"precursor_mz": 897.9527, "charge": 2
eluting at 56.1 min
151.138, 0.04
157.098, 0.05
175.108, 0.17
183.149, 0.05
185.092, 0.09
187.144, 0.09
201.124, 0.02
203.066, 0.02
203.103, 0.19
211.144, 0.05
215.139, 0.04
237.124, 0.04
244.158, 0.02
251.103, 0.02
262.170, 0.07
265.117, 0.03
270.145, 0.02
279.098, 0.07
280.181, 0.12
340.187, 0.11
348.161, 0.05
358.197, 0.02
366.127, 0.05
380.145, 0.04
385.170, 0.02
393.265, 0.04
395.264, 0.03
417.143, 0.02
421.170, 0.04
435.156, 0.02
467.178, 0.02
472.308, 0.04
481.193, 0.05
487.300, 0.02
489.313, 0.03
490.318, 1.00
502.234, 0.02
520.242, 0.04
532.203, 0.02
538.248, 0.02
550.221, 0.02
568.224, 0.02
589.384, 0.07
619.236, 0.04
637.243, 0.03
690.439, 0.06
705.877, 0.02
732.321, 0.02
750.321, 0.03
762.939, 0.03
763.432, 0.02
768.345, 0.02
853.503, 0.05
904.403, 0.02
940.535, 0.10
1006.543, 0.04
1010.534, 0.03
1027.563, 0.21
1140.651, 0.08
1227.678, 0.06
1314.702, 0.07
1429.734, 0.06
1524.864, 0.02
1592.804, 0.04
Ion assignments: 151.138 (y1); 280.181 (y2); 393.265 (y3); 490.318 (y4); 589.384 (y5); 690.439 (y6); 853.503 (y7); 940.535 (y8); 1027.563 (y9); 1140.651 (y10); 1227.678 (y11); 1314.702 (y12); 1429.734 (y13); 1592.804 (y14); 203.103 (b2); 481.193 (b4); 568.224 (b5); 768.345 (b7); 262.170 (y2-H2O); 472.308 (y4-H2O); 1010.534 (y9-NH3); 185.092 (b2-H2O); 348.161 (b3-H2O); 550.221 (b5-H2O); 637.243 (b6-H2O); 750.321 (b7-H2O); 175.108 (a2); 183.149 (int PL-CO); 201.124 (int SL); 203.066 (int DS); 211.144 (int PL); 237.124 (int TY-CO); 251.103 (int SY); 265.117 (int TY); 279.098 (int YD); 340.187 (int PLE); 366.127 (int YDS); 380.145 (int TYD); 467.178 (int TYDS)
Candidates:
- TTYDSSLSSYTVPLEK[Label:2H(4)] [very strong, 99%]
Error: +2.0 ppm
Intensity explained: 82%
Cleavages seen: 14 of 15
Stretches of unproven order: none

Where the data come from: Taxonomy: Homo sapiens. Sample conditions: strain: HAP1; material: cells; dose: 5 µM; time: 4 hours; extract: diGly (ubiquitin remnant) peptide enrichment. Protease: trypsin. The instrument in this experiment was Q Exactive Plus; ions were fragmented by HCD.